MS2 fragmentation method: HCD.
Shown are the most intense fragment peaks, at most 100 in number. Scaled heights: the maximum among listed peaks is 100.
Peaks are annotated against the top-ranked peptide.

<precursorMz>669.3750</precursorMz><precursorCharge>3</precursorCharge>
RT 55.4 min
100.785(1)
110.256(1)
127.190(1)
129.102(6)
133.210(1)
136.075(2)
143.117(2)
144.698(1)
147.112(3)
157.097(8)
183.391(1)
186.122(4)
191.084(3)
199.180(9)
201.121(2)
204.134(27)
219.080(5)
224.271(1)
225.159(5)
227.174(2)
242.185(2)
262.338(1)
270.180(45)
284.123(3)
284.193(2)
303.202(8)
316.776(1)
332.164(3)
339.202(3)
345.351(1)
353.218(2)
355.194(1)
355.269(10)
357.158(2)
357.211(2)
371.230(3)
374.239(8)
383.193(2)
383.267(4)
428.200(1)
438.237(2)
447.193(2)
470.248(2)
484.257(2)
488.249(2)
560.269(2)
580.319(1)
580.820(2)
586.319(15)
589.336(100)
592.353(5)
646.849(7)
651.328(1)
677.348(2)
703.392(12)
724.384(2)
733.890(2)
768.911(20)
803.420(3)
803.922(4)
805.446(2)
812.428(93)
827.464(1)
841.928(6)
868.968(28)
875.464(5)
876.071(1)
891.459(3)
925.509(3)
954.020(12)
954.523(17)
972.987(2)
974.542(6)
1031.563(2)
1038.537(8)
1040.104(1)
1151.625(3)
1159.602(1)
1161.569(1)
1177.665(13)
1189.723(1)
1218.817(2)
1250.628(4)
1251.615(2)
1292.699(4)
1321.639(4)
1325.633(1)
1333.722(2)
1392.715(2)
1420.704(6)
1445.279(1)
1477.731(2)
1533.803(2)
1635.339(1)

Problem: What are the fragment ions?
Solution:
y_1+: 147.112
y_2+: 204.134
y_3+: 303.202
y_4+: 374.239
y_6+: 586.319
y_9+: 827.464
y_12+: 1177.665
y_12++: 589.336
y_13+: 1292.699
y_13++: 646.849
y_14++: 703.392
y_15++: 768.911
y_16++: 812.428
y_17++: 868.968
y_18++: 925.509
y_19++: 954.020
b_2+: 157.097
b_3+: 270.180
b_4+: 383.267
y_2-H2O+: 186.122
y_4-NH3+: 357.211
y_12-NH3++: 580.820
y_16-H2O++: 803.420
a_2+: 129.102
a_3+: 242.185
a_4+: 355.269
int(SM-CO): 191.084
int(LI-CO): 199.180
int(IS): 201.121
int(SM): 219.080
int(LI): 227.174
int(PDA): 284.123
int(GLI): 284.193
int(ISM): 332.164
int(AAVP): 339.202
int(GLIS): 371.230
int(AVPD): 383.193
int(SMID): 447.193
int(PPRAAV): 592.353
y_16-H2O++ 13C: 803.922
y_19++ 13C: 954.523

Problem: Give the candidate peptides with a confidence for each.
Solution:
  VGLISMIDPPRAAVPDAVGK - confident, 99%

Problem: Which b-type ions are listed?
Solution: b2, b3 and b4.

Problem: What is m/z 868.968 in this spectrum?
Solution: What appears at m/z 868.968 is y_17++, namely the last 17 residues (ISMIDPPRAAVPDAVGK), charge 2+.